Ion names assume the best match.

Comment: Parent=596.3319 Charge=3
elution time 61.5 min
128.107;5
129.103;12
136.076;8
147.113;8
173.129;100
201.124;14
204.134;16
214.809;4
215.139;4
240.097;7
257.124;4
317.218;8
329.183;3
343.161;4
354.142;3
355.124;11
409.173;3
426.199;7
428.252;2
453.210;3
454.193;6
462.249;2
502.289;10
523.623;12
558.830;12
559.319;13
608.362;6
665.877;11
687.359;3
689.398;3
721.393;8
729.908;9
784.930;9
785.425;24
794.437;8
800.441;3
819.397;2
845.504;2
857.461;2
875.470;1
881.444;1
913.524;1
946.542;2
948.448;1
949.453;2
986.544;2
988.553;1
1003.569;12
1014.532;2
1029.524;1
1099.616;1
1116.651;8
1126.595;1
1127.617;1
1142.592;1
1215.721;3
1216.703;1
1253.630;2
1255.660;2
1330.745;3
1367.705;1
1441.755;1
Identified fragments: a(2) (173.129), y(14)-NH3 2+ (785.425), y(2) (204.134), b(2) (201.124), y(9) (1003.569), y(10) 2+ (558.830), y(1)-H2O (129.103), y(12) 2+ (665.877), y(9) 2+ (502.289), y(13) 2+ (729.908), y(14)-H2O 2+ (784.930), y(10) (1116.651), y(3) (317.218), y(13)-NH3 2+ (721.393), y(1) (147.113), y(11) 2+ (608.362), internal QQ (257.124), internal QDV (343.161), y(12) (1330.745), y(11) (1215.721), y(6) (689.398), b(3) (329.183), y(8) (946.542), y(4)-NH3 (428.252), internal GTRF (462.249), y(7) (845.504), y(9)-NH3 (986.544), y(10)-NH3 (1099.616)
Peptide call: SIQQDVLGTRFPQLGK (99%)
Precursor mass error: +0.1 ppm
Explained intensity: 70%
Protein: PWWP domain-containing DNA repair factor 3A (Pwwp3a, Q6DID5)
Residues: 495-510

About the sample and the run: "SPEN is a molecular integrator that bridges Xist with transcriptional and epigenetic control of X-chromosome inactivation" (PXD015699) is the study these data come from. The sample was prepared from Mus musculus. Recorded for this sample: material: nuclear extract; extract: GFP-trap immunoprecipitate. Enzyme: trypsin. Fragmentation: HCD; instrument: Q Exactive HF-X.